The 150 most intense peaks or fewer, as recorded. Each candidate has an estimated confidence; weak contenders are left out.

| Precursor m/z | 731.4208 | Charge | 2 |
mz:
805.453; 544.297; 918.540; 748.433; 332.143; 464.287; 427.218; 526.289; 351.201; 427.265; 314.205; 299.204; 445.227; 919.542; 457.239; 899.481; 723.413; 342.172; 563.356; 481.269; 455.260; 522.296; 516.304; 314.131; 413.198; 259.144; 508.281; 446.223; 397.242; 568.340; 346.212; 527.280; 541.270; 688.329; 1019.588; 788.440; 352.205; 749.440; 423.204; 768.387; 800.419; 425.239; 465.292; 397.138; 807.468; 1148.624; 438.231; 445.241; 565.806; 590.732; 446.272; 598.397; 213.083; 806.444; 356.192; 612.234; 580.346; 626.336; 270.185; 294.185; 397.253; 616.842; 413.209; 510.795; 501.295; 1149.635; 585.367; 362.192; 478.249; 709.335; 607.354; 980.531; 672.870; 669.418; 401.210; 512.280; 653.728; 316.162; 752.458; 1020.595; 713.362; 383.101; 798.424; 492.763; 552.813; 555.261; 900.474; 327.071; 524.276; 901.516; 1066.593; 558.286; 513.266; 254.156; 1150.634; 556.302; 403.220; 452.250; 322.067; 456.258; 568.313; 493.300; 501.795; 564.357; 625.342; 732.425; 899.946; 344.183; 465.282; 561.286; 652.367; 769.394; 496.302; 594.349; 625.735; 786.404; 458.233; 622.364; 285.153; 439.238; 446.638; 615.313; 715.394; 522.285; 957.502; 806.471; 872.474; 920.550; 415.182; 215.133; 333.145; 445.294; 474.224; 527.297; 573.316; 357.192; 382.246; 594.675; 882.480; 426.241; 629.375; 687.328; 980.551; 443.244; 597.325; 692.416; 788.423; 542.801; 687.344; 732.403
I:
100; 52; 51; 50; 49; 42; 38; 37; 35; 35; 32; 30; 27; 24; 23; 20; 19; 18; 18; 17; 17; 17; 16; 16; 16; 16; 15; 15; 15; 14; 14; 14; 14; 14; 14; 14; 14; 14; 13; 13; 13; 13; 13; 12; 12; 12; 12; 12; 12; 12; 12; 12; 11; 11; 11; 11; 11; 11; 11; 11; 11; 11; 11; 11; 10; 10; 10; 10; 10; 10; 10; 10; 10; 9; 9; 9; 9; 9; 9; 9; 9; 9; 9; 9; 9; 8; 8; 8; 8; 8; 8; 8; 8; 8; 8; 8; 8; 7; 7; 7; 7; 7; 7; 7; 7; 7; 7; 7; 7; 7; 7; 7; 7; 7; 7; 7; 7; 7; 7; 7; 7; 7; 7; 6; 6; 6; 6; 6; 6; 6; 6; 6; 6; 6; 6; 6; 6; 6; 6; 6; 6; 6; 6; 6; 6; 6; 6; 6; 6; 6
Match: VITETLGGQVLGKF, 0.99
Calculated mass: 1460.8239 Da
Precursor mass error: +2.2 ppm
Bonds covered: 10 of 13
Peptide ends: one end was not made by the enzyme
Annotated peaks: 294.185 (y2) | 351.201 (y3) | 464.287 (y4) | 563.356 (y5) | 748.433 (y7) | 805.453 (y8) | 918.540 (y9) | 1019.588 (y10) | 1148.624 (y11) | 625.342 (y12 2+) | 314.205 (b3) | 443.244 (b4) | 544.297 (b5) | 899.481 (b9) | 446.272 (y4-H2O) | 788.440 (y8-NH3) | 901.516 (y9-NH3) | 501.295 (y10-H2O 2+) | 565.806 (y11-H2O 2+) | 672.870 (y13-H2O 2+) | 425.239 (b4-H2O) | 526.289 (b5-H2O) | 980.531 (b10-H2O) | 516.304 (a5) | 285.153 (internal GQV) | 314.131 (internal TET-H2O) | 332.143 (internal TET) | 344.183 (internal ITE) | 356.192 (internal LGGQ) | 445.227 (internal ITET) | 333.145 (internal TET isotope) | 352.205 (y3 isotope) | 357.192 (internal LGGQ isotope) | 426.241 (b4-H2O isotope) | 465.292 (y4 isotope) | 501.795 (y10-H2O 2+ isotope) | 527.297 (b5-H2O isotope) | 564.357 (y5 isotope) | 749.440 (y7 isotope) | 919.542 (y9 isotope) | 920.550 (y9 2nd isotope) | 1020.595 (y10 isotope) | 1149.635 (y11 isotope) | 1150.634 (y11 2nd isotope)

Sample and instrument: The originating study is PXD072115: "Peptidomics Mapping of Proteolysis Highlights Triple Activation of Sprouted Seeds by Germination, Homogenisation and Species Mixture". The study examines how germination, homogenisation of sprouts and co-incubation of homogenates from different species enhance proteolysis of seed proteins. Peptides released from chickpea, lentil, mung bean and broccoli were profiled in soaked seeds, sprouted seeds, and homogenised sprouts incubated alone or mixed with other species. Endogenous peptides loaded on EvoTips; EvoSep One 30 samples-per-day method on a C18 Endurance column (15 cm), 44 min gradient; timsTOF Pro positive mode with TIMS and PASEF data-dependent acquisition, m/z 100-1700. Instrument of acquisition: timsTOF Pro.